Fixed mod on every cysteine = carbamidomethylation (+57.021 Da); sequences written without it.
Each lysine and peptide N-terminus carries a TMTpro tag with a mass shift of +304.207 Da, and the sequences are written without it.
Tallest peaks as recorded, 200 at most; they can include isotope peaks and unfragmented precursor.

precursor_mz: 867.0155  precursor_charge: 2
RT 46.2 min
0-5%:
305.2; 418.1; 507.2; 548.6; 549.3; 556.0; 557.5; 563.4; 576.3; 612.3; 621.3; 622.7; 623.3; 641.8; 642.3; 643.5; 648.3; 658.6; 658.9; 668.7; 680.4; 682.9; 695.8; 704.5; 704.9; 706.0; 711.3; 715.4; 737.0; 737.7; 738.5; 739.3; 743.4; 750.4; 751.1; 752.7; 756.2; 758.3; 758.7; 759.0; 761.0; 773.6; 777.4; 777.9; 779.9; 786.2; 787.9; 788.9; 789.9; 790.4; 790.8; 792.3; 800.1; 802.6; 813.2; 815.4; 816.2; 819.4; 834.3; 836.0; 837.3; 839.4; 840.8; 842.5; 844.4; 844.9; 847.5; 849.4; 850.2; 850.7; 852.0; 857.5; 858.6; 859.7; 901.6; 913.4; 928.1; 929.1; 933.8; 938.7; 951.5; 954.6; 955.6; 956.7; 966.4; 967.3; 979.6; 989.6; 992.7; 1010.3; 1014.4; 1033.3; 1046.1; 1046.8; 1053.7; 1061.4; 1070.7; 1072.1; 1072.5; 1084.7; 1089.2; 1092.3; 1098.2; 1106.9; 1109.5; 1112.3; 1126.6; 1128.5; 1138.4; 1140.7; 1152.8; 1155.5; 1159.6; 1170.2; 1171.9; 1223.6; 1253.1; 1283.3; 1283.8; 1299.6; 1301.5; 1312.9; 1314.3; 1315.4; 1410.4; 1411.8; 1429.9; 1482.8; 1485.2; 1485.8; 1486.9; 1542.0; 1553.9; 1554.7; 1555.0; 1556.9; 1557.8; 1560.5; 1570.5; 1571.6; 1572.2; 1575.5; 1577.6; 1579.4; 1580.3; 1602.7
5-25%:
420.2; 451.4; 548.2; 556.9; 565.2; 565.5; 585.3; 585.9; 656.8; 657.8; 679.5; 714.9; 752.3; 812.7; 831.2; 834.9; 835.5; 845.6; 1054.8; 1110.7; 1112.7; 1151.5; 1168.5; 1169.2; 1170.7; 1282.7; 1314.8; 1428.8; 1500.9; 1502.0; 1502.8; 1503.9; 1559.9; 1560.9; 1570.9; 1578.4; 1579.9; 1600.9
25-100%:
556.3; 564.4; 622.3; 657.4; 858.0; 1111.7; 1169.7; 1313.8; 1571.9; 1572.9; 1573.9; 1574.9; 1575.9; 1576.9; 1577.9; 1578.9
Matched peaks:
y1 +K	451.4
y2 +L	564.4
y3 +D	679.5
y4 +K	1111.7
y4^2	556.3
y6 +SD	1313.8
y6^2	657.4
b1 +D	420.2
b3 +SD	622.3
b5 +KD	1169.7
b5^2	585.3
b6 +L	1282.7
b5-18	1151.5
prec-18^2	858.0
y3 M+1	680.4
Top hit: DSDKDLK
Confidence in the match: fairly high, 90%
Not ruled out: none close
Formula: C57[13C]21H132N12[15N]6O24
Theoretical neutral mass: 1732.0189 Da
Explained intensity: 35%
Backbone bonds with an ion: 5 of 6
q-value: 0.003
Precursor neutral mass: 1732.016 Da

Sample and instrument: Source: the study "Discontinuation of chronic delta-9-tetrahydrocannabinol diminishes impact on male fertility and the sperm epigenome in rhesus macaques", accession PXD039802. The sample was prepared from Macaca mulatta. Experimental condition: run type: fraction series; material: seminal fluid; mixed conditions: pre-THC, moderate THC, heavy THC and post-discontinuation samples plus pooled reference. Proteolytic enzyme: trypsin. MS instrument: Orbitrap Fusion. Fragment masses are of low resolution, good to about 0.5 m/z.